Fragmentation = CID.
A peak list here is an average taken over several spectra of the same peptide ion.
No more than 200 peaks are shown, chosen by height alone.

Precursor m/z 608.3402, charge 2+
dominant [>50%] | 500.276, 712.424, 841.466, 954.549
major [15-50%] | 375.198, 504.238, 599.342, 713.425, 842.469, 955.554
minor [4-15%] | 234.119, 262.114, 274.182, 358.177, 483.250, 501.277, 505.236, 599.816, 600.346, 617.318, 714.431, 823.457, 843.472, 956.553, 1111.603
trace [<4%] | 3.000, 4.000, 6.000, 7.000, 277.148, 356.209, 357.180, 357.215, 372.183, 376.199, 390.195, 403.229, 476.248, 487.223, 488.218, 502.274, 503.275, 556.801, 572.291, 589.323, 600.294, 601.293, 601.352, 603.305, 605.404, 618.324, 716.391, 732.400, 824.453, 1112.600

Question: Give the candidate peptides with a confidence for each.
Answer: NFLELVPEVR, probability 0.99

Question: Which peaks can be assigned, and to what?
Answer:
m/z 274.182: y2 +VR
m/z 500.276: y4 +PE
m/z 599.342: y5 +V
m/z 712.424: y6 +L
m/z 841.466: y7 +E
m/z 954.549: y8 +L
m/z 262.114: b2 +NF
m/z 375.198: b3 +L
m/z 504.238: b4 +E
m/z 617.318: b5 +L
m/z 716.391: b6 +V
m/z 483.250: y4-NH3
m/z 823.457: y7-H2O
m/z 600.294: b5-NH3
m/z 234.119: a2
m/z 476.248: a4
m/z 589.323: a5
m/z 599.816: precursor-NH3^2
m/z 356.209: int. LEL
m/z 372.183: int. FLE-H2O
m/z 390.195: int. FLE
m/z 503.275: int. FLEL
m/z 357.215: int. LEL M+1
m/z 376.199: b3 M+1
m/z 501.277: y4 M+1
m/z 502.274: y4 M+2
m/z 505.236: b4 M+1
m/z 600.346: y5 M+1
m/z 601.352: y5 M+2
m/z 618.324: b5 M+1
m/z 713.425: y6 M+1
m/z 714.431: y6 M+2
m/z 824.453: y7-H2O M+1
m/z 842.469: y7 M+1
m/z 843.472: y7 M+2
m/z 955.554: y8 M+1
m/z 956.553: y8 M+2